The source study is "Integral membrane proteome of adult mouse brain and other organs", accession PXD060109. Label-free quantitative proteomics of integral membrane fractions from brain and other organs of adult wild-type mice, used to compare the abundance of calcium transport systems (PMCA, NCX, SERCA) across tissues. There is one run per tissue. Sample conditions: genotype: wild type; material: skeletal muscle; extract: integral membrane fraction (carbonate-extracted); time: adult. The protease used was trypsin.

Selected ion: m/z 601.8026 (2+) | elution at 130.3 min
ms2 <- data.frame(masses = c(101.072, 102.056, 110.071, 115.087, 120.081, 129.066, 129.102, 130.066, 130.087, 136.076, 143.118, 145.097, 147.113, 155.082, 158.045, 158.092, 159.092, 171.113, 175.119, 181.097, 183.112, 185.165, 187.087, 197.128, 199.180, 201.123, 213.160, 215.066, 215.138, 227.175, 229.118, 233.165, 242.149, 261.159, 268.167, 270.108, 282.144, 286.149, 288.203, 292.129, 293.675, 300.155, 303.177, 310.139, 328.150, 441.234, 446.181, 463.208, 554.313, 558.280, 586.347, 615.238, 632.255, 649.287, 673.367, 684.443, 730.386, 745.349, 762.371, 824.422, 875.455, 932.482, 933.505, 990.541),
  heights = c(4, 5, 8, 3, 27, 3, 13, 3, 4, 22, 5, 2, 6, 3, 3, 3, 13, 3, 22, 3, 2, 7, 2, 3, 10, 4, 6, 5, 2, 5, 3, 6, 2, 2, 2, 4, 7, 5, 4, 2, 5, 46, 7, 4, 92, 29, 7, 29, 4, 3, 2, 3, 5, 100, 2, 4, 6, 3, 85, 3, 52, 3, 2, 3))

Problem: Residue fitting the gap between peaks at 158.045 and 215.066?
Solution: The separation is 57.021, consistent with glycine (G) at residue mass 57.021.

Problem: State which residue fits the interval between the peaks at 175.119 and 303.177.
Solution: Gap of 128.058 observed, consistent with residue mass 128.059 for glutamine (Q).

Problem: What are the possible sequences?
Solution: (+27.99)-EGLLLWC(+57.02)QR
Certainty: good

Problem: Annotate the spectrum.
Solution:
101.072  Imm-Q
102.056  Imm-E
143.118  int GL-CO
158.045  b1+
158.092  y1-NH3+
159.092  Imm-W
171.113  int GL
175.119  y1+
199.180  int LL-CO
215.066  b2+
227.175  int LL
286.149  y2-NH3+
300.155  a3+
303.177  y2+
310.139  b3-H2O+
328.150  b3+
441.234  b4+
446.181  y3-NH3+
463.208  y3+
554.313  b5+
632.255  y4-NH3+
649.287  y4+
745.349  y5-NH3+
762.371  y5+
875.455  y6+

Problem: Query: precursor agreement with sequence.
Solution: Theoretical m/z = 601.8030, thus error = -0.6 ppm.

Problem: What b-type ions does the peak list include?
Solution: b1, b2, b3, b4 and b5.

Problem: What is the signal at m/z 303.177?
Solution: m/z 303.177 corresponds to y2+, i.e. the last 2 residues (QR), charge 1+.